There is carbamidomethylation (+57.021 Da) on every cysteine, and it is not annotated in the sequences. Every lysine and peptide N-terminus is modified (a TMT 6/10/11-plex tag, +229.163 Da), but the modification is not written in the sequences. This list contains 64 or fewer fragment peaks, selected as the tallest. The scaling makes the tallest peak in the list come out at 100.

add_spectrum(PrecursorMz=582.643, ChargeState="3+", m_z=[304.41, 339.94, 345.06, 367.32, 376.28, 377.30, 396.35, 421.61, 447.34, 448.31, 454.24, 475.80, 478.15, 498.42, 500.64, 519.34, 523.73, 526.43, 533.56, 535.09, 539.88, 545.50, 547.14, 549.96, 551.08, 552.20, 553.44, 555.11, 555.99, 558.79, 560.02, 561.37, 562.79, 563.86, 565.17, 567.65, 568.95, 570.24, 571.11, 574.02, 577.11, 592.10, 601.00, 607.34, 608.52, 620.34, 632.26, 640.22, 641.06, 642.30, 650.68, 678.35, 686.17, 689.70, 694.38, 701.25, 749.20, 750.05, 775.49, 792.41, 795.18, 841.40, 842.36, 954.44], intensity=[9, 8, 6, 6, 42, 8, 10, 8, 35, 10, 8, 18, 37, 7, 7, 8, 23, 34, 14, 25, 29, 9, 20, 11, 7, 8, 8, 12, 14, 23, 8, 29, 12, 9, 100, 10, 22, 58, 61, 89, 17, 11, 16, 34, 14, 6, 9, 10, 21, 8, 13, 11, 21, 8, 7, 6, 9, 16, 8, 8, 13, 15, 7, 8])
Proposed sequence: DFMAFINACAK
Match confidence: 99%
Modified residues: only the fixed ones
Calculated monoisotopic mass: 1744.9046 Da
Share of listed intensity explained: 34%
Protein's organism: Saccharomyces cerevisiae
Precursor neutral mass: 1744.907 Da
Peak annotations:
  304.41 y3(2+)
  339.94 y4(2+)
  345.06 b1
  376.28 y1
  377.30 y1+i
  447.34 y2
  448.31 y2+i
  478.15 b6(2+)
  535.09 b7(2+)
  562.79 y8(2+)
  570.24 b8(2+)
  607.34 y3
  608.52 y3+i
  678.35 y4
  686.17 b10(2+)
  694.38 b4
  701.25 y10(2+)
  775.49 y5-NH3
  792.41 y5
  841.40 b5
  842.36 b5+i
  954.44 b6

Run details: Species: Saccharomyces cerevisiae. The sample: run type: fraction series; method: TMT 2-plex, multinotch SPS-MS3, Orbitrap Fusion; fraction: super-fraction 5. Expect fragment mass errors of up to 0.5 m/z.